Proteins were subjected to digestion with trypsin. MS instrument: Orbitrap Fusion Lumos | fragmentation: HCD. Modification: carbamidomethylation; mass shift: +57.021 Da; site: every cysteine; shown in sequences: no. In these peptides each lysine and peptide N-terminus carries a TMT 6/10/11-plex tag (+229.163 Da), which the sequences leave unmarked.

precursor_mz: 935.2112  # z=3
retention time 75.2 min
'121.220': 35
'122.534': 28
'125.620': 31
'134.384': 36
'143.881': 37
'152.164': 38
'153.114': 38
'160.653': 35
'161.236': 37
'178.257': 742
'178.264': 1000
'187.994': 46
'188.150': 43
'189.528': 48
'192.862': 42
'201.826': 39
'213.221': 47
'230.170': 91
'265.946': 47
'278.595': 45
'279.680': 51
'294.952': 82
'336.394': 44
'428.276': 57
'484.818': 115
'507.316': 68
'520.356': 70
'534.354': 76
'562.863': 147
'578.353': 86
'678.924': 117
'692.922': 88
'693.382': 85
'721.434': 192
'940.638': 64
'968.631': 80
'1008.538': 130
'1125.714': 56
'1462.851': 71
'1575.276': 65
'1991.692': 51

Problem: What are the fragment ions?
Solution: 507.316 [y_2 +MK], 578.353 [y_3 +A], 693.382 [y_4 +D], 1008.538 [y_7 +PFA], 428.276 [b_4^2], 968.631 [b_5 +I], 484.818 [b_5^2], 534.354 [b_6^2 +V], 562.863 [b_7^2 +G], 692.922 [b_9^2 +PY], 721.434 [b_10^2 +G], 940.638 [a_5], 230.170 [intact tag]

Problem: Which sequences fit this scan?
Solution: KGPNIVGPYGILQPFADAMK 99%

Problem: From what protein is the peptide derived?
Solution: NADH-ubiquinone oxidoreductase chain 1 (NADH1, Q27PQ5), residues 35 to 54.

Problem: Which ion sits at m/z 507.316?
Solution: The ion y_2 gives the peak at m/z 507.316; it corresponds to the last 2 residues (MK), charge 1+.

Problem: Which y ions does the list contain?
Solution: y2, y3, y4 and y7.

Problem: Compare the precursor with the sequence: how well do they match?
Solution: The mass error is +1.5 ppm, as the calculated m/z is 935.2098.